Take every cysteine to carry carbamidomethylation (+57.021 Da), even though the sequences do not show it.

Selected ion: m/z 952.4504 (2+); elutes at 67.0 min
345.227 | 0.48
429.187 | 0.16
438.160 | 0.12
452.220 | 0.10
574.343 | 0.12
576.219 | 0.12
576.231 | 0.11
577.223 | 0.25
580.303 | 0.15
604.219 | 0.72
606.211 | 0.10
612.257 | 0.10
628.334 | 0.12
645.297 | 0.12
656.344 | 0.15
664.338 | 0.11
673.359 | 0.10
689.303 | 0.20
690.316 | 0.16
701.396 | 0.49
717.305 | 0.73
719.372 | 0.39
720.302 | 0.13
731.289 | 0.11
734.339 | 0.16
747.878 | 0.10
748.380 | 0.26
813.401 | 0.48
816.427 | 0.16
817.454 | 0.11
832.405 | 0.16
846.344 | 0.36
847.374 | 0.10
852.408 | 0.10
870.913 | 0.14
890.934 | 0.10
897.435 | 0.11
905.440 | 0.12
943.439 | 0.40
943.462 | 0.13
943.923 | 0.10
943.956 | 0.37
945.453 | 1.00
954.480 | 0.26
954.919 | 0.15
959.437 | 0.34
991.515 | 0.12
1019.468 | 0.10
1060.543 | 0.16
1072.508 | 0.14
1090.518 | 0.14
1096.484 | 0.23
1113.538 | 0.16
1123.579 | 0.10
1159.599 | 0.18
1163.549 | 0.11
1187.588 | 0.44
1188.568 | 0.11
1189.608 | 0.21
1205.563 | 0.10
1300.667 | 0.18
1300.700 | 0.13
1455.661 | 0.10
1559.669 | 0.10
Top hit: YDMGHLELEDQIDGVR(me) (0.80); else YDMGHLELEDQID(me)GVR (0.05); else something else (0.15)
Observed mass: 1902.886 Da
Peak labels, assuming the first: y3+ = 345.227, b5+ = 604.219, y6+ = 701.396, b6+ = 717.305, y12++ = 719.372, y13++ = 747.878, y14++ = 813.401, y7+ = 816.427, b7+ = 846.344, y15++ = 870.913, precursor-H2O++ = 943.439, precursor-NH3++ = 943.923, y8+ = 945.453, b8+ = 959.437, y10+ = 1187.588, y11+ = 1300.667, b13+ = 1559.669

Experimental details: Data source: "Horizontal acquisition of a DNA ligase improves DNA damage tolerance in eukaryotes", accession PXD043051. The specimen is from Adineta vaga. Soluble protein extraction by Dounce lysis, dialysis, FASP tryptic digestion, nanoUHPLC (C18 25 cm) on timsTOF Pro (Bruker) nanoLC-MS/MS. Sample conditions: material: whole animal soluble protein extract. Digestion of the proteins employed trypsin. Acquired on timsTOF Pro.